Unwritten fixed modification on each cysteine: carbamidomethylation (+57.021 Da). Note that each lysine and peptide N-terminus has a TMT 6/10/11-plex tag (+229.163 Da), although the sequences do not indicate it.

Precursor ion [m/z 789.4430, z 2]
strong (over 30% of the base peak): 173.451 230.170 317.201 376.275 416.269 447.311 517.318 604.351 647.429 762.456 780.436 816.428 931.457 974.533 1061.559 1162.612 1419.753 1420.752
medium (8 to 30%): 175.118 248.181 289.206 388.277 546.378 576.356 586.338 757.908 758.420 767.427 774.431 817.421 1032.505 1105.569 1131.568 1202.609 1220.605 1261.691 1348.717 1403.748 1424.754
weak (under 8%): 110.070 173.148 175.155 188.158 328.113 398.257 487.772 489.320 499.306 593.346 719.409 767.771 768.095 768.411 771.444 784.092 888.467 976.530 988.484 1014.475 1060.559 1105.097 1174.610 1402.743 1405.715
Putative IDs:
#1 SVTSPDDTVAK (prob. 0.99)
Chemical formula: C62[13C]8H118N14[15N]2O24 | Calculated mass: 1576.8714 Da | Matched intensity: 71% | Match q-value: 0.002 | Neutral mass: 1576.871 Da | Residues whose order the peaks leave open: P5-D6
Annotated peaks:
| m/z | ion |
|---|---|
| 230.17 | cleaved tag |
| 289.21 | a1 |
| 317.20 | b1 |
| 328.11 | int. PDD |
| 376.28 | y1 |
| 388.28 | a2 |
| 398.26 | b2-H2O |
| 416.27 | b2 |
| 447.31 | y2 |
| 487.77 | y7(2+) |
| 489.32 | a3 |
| 499.31 | b3-H2O |
| 517.32 | b3 |
| 546.38 | y3 |
| 576.36 | a4 |
| 586.34 | b4-H2O |
| 604.35 | b4 |
| 647.43 | y4 |
| 762.46 | y5 |
| 780.44 | p-H2O(2+) |
| 816.43 | b6 |
| 931.46 | b7 |
| 974.53 | y7 |
| 1032.51 | b8 |
| 1061.56 | y8 |
| 1131.57 | b9 |
| 1162.61 | y9 |
| 1174.61 | a10 |
| 1202.61 | b10 |
| 1261.69 | y10 |

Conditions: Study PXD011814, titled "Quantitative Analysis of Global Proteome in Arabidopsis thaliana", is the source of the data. Material from Arabidopsis thaliana was analysed. Sample details: material: seedling. Enzyme: trypsin. Instrument: Q Exactive (fragmentation by HCD).